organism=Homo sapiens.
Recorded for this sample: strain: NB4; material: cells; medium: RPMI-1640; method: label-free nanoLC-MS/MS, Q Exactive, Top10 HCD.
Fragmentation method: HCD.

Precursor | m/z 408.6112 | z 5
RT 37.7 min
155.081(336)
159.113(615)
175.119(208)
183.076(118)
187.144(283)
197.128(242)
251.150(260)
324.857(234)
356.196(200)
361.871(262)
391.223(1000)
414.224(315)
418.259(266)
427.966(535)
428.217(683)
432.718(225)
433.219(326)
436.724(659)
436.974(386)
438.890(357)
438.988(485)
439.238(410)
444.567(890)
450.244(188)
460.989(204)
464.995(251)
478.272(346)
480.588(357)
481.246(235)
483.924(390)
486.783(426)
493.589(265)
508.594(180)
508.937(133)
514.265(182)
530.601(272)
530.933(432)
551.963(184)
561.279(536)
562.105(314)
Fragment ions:
155.081 a2
175.119 y1
183.076 b2
324.857 y8+++
391.223 y10+++
433.219 b4
444.567 y11+++
450.244 internal ALHQ
478.272 y8-NH3++
486.783 y8++
493.589 y12+++
561.279 b5
Top hit: (pyro)-QALHQFC(cam)AQHGRPPRPR
Confidence: 0.99
Modifications: cyclisation to pyroglutamate on the N-terminus and carbamidomethylation on C7
Chemical formula: C88H135N33O22S
Precursor mass error: +0.8 ppm
Intensity explained: 34%
Bonds covered: 7 of 16
Protein: Ubiquitin-like modifier-activating enzyme 1 (UBA1, P22314)
Residues: 334-350
Organism: Homo sapiens
Residues whose order the peaks leave open: Q1-A2, L3-H4, A8-Q9, H10-P16